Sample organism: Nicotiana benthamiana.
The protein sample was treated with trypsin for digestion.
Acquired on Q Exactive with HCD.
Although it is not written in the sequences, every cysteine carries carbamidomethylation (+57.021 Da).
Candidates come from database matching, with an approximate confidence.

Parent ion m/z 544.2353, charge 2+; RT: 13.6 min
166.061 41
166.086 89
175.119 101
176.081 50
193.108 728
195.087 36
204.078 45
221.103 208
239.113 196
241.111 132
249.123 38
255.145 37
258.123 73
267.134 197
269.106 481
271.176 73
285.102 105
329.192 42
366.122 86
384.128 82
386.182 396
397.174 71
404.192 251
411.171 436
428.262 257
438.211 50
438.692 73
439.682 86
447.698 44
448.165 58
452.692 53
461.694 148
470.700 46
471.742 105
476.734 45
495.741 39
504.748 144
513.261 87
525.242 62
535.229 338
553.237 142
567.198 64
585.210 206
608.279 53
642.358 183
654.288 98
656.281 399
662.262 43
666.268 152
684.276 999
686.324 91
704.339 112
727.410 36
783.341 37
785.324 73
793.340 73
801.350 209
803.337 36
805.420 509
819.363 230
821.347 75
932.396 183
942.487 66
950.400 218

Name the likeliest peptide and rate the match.
HMDGSGVHTF [confident]

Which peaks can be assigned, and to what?
| m/z | ion |
|---|---|
| 166.086 | y(1) +F |
| 267.134 | y(2) +T |
| 404.192 | y(3) +H |
| 704.339 | y(7) |
| 819.363 | y(8) +D |
| 950.400 | y(9) +M |
| 269.106 | b(2) +HM |
| 585.210 | b(6) |
| 684.276 | b(7) +V |
| 411.171 | b(8) 2+ +H |
| 461.694 | b(9) 2+ +T |
| 249.123 | y(2)-H2O |
| 386.182 | y(3)-H2O |
| 686.324 | y(7)-H2O |
| 801.350 | y(8)-H2O |
| 932.396 | y(9)-H2O |
| 366.122 | b(3)-H2O |
| 567.198 | b(6)-H2O |
| 666.268 | b(7)-H2O |
| 452.692 | b(9)-H2O 2+ |
| 241.111 | a(2) |
| 656.281 | a(7) |
| 535.229 | p-H2O 2+ |
| 221.103 | internal HT-H2O |
| 239.113 | internal HT |

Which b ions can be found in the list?
b2, b6, b7, b8 and b9.

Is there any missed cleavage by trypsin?
Zero.

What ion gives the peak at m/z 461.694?
m/z 461.694 represents b(9) 2+, namely the first 9 residues (HMDGSGVHT), charge 2+.